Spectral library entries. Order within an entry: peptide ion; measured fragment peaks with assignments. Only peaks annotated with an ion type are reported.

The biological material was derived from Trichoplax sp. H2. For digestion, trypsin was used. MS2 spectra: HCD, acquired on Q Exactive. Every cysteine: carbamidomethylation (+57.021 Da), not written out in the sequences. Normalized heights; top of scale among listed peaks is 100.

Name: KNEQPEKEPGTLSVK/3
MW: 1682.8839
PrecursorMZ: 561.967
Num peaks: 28
129.102 100 y1-H2O+
130.086 14 y1-NH3+
147.113 24 y1+
209.092 5 int. PE-H2O
216.098 5 int. NE-CO
226.118 10 b2-NH3+
227.102 11 int. PE
244.092 9 int. NE
258.108 4 int. EQ
333.214 10 y3+
337.184 5 int. PEK-H2O
351.212 33 y7++
355.197 9 int. PEK
483.224 15 b4-NH3+
484.235 15 int. PEKE
492.242 18 b8++
500.247 17 b4+
556.291 11 parent-NH3+++
592.826 10 y11++
604.368 13 y6+
701.418 75 y7+
709.315 5 b6-NH3+
726.337 17 b6+
778.396 6 y14++
812.447 5 y8-H2O+
830.456 10 y8+
854.431 4 b7+
965.473 4 b8-H2O+
Confidence in the match: very high, 99%

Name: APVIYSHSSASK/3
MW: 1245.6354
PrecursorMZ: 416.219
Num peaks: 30
110.071 37 imm H
129.102 63 y1-H2O+
130.086 26 y1-NH3+
136.075 33 imm Y
141.102 62 a2+
147.113 29 y1+
169.097 43 b2+
169.133 100 int. PV-CO
185.165 58 int. VI-CO
197.128 46 int. PV
213.159 24 int. VI
234.144 5 y2+
249.159 23 int. IY-CO
277.154 11 int. IY
308.656 18 y6++
343.166 5 y7-H2O++
352.171 11 y7++
392.211 11 y4+
392.540 52 y11+++
424.698 9 y8-H2O++
433.704 31 y8++
479.245 30 y5+
481.240 10 y9-H2O++
490.246 33 y9++
539.781 15 y10++
616.307 9 y6+
703.338 29 y7+
848.385 9 y8-H2O+
866.400 49 y8+
979.475 9 y9+
Confidence in the match: very high, 99%

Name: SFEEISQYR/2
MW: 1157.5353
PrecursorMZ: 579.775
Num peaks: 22
84.045 7 imm E-H2O
86.097 69 imm L/I
101.071 2 imm Q
102.055 7 imm E
120.081 21 imm F
136.075 18 imm Y
175.118 15 y1+
207.112 100 a2+
235.107 29 b2+
241.081 7 int. EE-H2O
249.122 2 int. FE-CO
259.092 8 int. EE
277.117 5 int. FE
338.183 9 y2+
364.150 7 b3+
466.238 4 y3+
553.272 28 y4+
666.354 22 y5+
777.385 3 y6-H2O+
795.398 18 y6+
906.423 5 y7-H2O+
924.440 21 y7+
Confidence in the match: very high, 99%

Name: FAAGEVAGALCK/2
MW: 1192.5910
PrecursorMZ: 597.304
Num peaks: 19
84.045 12 imm E-H2O
84.081 11 imm K-NH3
86.097 100 imm L/I
102.055 7 imm E
120.081 49 imm F
129.102 10 y1-H2O+
130.086 5 y1-NH3+
143.081 9 int. AA
147.113 8 y1+
191.118 27 a2+
219.113 24 b2+
242.149 8 int. GAL
258.107 3 int. AGE
307.142 12 y2+
548.288 6 y5+
619.329 11 y6+
718.384 10 y7+
904.447 3 y9+
975.484 8 y10+
Confidence in the match: very high, 99%

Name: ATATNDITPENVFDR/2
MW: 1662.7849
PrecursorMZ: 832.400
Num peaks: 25
145.097 13 a2+
155.081 14 b2-H2O+
173.092 17 b2+
175.118 29 y1+
216.097 3 int. TN
226.118 23 b3-H2O+
290.147 3 y2+
327.167 6 b4-H2O+
331.124 7 int. TND
345.178 4 b4+
402.163 12 int. ATND
437.212 5 y3+
438.714 4 y7++
444.208 4 int. TNDI
536.281 4 y4+
556.236 4 b6-H2O+
557.221 5 b6-NH3+
574.248 6 b6+
650.323 5 y5+
876.420 100 y7+
977.470 55 y8+
1090.551 18 y9+
1205.563 10 y10+
1319.618 21 y11+
1420.674 4 y12+
Confidence in the match: very high, 99%